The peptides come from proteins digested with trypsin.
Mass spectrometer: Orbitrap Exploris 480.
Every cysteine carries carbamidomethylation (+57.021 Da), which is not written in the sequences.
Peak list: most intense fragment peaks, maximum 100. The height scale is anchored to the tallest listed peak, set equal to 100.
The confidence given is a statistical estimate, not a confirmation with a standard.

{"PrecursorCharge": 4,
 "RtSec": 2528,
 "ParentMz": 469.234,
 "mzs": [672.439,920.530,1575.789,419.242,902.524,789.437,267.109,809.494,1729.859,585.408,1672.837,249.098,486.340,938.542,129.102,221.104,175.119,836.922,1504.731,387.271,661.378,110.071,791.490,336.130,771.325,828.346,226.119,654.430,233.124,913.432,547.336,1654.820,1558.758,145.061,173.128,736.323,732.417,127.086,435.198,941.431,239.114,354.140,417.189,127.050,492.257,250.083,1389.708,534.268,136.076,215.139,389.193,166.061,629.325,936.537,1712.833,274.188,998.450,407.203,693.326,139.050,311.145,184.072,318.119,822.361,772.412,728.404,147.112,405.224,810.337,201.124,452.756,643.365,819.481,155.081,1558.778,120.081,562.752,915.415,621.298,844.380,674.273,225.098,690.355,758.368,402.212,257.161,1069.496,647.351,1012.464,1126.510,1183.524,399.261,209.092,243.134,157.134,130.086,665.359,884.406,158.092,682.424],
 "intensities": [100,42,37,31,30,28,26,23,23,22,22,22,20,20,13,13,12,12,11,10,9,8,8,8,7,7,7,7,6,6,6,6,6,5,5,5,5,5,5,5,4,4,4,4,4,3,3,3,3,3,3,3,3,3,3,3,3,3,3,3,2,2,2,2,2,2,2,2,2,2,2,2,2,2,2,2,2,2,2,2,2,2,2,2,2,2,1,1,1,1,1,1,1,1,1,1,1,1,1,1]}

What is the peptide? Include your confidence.
1. GSGPADRDESIGANKPFR: 0.99

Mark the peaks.
175.119  y1
419.242  y3
547.336  y4
661.378  y5
732.417  y6
789.437  y7
902.524  y8
1389.708  y12
1575.789  y14
1672.837  y15
836.922  y15^2
1729.859  y16
145.061  b2
158.092  y1-NH3
402.212  y3-NH3
772.412  y7-NH3
1558.758  y14-NH3
1654.820  y15-H2O
1712.833  y16-NH3
127.050  b2-H2O
184.072  b3-H2O
562.752  b12-H2O^2
226.119  int(GPA)
120.081  imm. F

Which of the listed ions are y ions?
y1, y3, y4, y5, y6, y7, y8, y12, y14, y15 and y16.

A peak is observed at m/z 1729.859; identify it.
The annotation at m/z 1729.859 is y16, which stands for the last 16 residues (GPADRDESIGANKPFR), charge 1+.

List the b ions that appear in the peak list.
b2.

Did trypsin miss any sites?
No cut occurred after R7, so the count is 1.